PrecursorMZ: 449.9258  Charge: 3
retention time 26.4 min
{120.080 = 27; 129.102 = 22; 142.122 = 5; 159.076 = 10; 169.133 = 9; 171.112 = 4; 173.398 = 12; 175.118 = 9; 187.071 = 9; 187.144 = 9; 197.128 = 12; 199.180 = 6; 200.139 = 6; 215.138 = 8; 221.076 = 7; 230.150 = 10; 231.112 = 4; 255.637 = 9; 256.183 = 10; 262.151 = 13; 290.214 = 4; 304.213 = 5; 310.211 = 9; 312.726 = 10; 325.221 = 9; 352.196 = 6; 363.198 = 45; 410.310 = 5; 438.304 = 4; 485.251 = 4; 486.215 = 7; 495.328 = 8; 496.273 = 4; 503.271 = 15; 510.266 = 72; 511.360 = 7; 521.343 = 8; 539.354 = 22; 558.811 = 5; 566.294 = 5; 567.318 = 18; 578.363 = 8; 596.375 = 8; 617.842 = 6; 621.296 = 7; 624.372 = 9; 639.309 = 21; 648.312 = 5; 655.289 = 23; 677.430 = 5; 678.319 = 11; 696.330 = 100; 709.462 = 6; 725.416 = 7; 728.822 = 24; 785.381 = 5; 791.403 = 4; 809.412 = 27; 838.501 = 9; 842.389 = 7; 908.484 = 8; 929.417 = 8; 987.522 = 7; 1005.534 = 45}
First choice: LTKPVLGQ[Deamidated]FTSR (almost certain)
Modified residues: deamidation on Q8 | Bonds covered: 11 of 11 | Source protein: Large ribosomal subunit protein uL3 (rplC, A0A0D8FYR0) | Protein positions: 62-73 | Precursor neutral mass: 1346.756 Da | Stretches of unproven order: none
Matched peaks: F immonium = 120.080, internal GQ[Deamidated]-CO = 159.076, internal LG = 171.112, y1 = 175.118, internal GQ[Deamidated] = 187.071, a2 = 187.144, b2-H2O = 197.128, b2 = 215.138, internal TK = 230.150, y4^2+ = 255.637, y2 = 262.151, internal PVL = 310.211, b3-H2O = 325.221, y3 = 363.198, internal KPVL = 438.304, internal PVLGQ[Deamidated] = 496.273, y9^2+ = 503.271, y4 = 510.266, a5 = 511.360, b5-H2O = 521.343, b5 = 539.354, y10-NH3^2+ = 558.811, y10^2+ = 567.318, y11^2+ = 617.842, y5-H2O = 621.296, y5 = 639.309, y6-H2O = 678.319, y6 = 696.330, b7 = 709.462, y7-H2O = 791.403, y7 = 809.412, b8 = 838.501, y8 = 908.484, y9-H2O = 987.522, y9 = 1005.534

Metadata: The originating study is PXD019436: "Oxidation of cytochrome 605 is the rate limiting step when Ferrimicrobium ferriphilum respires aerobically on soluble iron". The sample material stems from Ferrimicrobium acidiphilum DSM 19497. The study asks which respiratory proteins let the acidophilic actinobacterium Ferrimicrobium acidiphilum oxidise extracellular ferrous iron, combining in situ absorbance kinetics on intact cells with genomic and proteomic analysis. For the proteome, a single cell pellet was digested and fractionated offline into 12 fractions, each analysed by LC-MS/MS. The protease used was trypsin. Data were collected with HCD fragmentation on Orbitrap Fusion.